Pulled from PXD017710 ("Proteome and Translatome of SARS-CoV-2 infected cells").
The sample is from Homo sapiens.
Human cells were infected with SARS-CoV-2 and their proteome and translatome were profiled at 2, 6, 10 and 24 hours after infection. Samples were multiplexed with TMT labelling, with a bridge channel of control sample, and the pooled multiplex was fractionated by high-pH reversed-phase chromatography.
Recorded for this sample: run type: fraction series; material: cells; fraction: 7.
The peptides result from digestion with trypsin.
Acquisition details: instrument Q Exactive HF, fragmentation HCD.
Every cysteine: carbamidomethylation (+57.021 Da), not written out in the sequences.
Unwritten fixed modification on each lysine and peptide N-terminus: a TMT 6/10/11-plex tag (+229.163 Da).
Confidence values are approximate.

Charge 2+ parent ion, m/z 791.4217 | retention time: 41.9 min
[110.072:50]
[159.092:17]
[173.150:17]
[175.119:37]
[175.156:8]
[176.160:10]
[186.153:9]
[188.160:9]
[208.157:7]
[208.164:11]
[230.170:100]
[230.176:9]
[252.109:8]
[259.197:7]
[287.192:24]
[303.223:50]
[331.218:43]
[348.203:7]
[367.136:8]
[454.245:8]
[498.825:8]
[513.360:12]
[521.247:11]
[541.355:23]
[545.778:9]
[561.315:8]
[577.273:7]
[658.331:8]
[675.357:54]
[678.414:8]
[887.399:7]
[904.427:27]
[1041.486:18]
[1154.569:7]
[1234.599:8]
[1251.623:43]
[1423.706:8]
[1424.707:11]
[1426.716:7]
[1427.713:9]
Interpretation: TPLHNDNSWIR
Conf.: 99%
Mods: only the fixed ones
Formula: C67[13C]4H109N20[15N]O20
Monoisotopic mass: 1580.8262 Da
Precursor error: +1.7 ppm
Intensity explained: 79%
Bonds covered: 7 of 10
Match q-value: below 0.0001
Protein's organism: Homo sapiens
Precursor neutral mass: 1580.829 Da
Order not fixed by the main ion series: N5-D6, S8-I10
Peak annotations: {"175.119": "y1", "561.315": "y4", "675.357": "y5", "904.427": "y7", "1041.486": "y8", "521.247": "y8++", "1154.569": "y9", "1251.623": "y10", "331.218": "b1", "541.355": "b3", "678.414": "b4", "454.245": "b6++", "658.331": "y5-NH3", "887.399": "y7-NH3", "1234.599": "y10-NH3", "545.778": "b8-H2O++", "303.223": "a1", "513.360": "a3", "252.109": "internal HN", "348.203": "internal PLH", "367.136": "internal HND", "577.273": "internal PLHND", "110.072": "imm. H", "159.092": "imm. W", "230.170": "whole tag"}